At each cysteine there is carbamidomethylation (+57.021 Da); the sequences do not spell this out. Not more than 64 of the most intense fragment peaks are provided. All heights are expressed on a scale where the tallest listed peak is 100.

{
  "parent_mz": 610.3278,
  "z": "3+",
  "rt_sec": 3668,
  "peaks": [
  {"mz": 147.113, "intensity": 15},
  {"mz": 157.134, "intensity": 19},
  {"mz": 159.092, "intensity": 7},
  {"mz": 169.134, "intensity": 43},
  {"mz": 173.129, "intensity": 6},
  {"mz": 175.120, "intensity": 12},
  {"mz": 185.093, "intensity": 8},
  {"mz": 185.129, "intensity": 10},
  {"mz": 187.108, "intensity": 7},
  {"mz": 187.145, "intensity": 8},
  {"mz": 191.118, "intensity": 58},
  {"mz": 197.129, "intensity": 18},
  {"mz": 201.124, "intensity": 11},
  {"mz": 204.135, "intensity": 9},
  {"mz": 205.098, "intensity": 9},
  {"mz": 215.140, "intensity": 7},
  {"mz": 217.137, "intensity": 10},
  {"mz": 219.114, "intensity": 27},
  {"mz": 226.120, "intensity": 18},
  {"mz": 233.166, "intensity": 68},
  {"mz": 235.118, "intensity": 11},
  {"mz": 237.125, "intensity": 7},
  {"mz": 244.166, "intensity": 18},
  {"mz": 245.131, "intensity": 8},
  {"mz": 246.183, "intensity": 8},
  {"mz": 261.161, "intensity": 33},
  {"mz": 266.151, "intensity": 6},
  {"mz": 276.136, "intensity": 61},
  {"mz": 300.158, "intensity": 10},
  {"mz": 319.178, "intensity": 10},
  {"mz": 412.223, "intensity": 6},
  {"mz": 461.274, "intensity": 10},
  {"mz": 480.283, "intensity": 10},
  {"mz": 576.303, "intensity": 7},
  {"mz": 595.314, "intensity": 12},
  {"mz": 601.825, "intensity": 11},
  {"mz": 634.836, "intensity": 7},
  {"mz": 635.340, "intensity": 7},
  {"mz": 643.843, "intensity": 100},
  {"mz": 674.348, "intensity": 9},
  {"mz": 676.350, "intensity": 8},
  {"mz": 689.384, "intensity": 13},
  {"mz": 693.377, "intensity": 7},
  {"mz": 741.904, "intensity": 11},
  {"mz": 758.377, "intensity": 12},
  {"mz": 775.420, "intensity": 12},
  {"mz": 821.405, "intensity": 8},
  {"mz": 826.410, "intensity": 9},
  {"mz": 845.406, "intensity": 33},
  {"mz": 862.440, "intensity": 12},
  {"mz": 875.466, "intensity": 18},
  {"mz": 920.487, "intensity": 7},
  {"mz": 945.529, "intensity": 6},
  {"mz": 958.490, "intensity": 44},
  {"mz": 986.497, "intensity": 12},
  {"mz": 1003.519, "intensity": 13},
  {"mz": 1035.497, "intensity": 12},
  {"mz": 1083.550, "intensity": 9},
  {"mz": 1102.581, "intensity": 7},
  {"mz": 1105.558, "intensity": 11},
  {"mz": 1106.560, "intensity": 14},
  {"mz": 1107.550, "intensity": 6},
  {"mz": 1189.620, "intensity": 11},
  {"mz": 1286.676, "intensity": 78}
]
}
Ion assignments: {"147.11": "y(1) +K", "204.14": "y(2) +G", "461.27": "y(4) +KE", "576.30": "y(5) +D", "689.38": "y(6) +L", "875.47": "y(7) +W", "1003.52": "y(8) +Q", "1102.58": "y(9) +V", "1189.62": "y(10) +S", "595.31": "y(10)++", "1286.68": "y(11) +P", "643.84": "y(11)++", "693.38": "y(12)++ +V", "741.90": "y(13)++ +P", "219.11": "b(2) +AF", "276.14": "b(3) +G", "187.11": "y(2)-NH3", "986.50": "y(8)-NH3", "634.84": "y(11)-H2O++", "191.12": "a(2)", "169.13": "int. PV-CO", "185.09": "int. PS", "197.13": "int. PV", "205.10": "int. FG", "226.12": "int. GAP", "412.22": "int. PSVQ", "480.28": "int. PVPSV", "159.09": "immonium W", "635.34": "y(11)-H2O++ isotope"}
Peptide: AFGAPVPSVQWLDKEGK
Est. probability: 99%
Elemental formula: C85H129N21O24; Calculated mass: 1827.9519 Da; Cleavages seen: 14 of 16; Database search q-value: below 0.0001; Protein match: Neural cell adhesion molecule L1 (L1CAM, A0A6J2EEB5); Location: 450-466; Stretches of unproven order: A1-F2, K14-E15

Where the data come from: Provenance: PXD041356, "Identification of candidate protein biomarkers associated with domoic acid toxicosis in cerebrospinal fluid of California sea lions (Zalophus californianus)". Sample from Zalophus californianus. Conditions of this sample: material: cerebrospinal fluid; setting: stranded animals in rehabilitation, collected post-mortem. Protease used: trypsin. Instrument of acquisition: Orbitrap Fusion Lumos.